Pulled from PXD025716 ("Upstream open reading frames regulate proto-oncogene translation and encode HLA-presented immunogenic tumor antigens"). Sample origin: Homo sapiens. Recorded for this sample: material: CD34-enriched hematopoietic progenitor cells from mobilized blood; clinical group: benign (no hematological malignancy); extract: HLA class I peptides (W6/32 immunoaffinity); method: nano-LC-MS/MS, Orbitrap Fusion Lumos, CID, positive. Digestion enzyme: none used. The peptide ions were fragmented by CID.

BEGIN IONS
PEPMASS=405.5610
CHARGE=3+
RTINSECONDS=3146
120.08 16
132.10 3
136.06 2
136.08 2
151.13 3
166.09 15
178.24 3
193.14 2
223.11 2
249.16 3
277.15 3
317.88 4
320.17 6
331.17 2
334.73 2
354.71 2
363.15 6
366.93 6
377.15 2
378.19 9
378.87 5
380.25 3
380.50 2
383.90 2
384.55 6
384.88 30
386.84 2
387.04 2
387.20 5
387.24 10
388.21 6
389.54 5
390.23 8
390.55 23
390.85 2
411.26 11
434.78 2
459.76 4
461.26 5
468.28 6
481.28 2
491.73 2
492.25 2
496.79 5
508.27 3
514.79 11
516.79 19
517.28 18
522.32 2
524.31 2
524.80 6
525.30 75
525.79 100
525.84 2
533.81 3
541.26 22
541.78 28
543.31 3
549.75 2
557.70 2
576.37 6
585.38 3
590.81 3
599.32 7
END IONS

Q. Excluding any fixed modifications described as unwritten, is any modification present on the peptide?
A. None to report.

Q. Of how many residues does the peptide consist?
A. Peptide length = 9 residues.

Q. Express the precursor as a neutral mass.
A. 1213.661 Da, which is the difference m/z − 1.00728 multiplied by 3.

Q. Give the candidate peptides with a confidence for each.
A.
- LRYKFLNNF - 99%

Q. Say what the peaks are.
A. 120.08 -> imm F, 136.08 -> imm Y, 166.09 -> y1, 354.71 -> b5^2, 377.15 -> y3-NH3, 411.26 -> b6^2, 459.76 -> b7-NH3^2, 468.28 -> b7^2, 516.79 -> b8-NH3^2, 525.30 -> b8^2

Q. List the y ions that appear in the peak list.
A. y1.

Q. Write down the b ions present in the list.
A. b5, b6, b7 and b8.

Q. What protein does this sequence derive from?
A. 1,4-alpha-glucan-branching enzyme (GBE1, Q04446), residues 575 to 583.

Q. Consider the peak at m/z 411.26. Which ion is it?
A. m/z 411.26: b6^2, the first 6 residues (LRYKFL), charge 2+.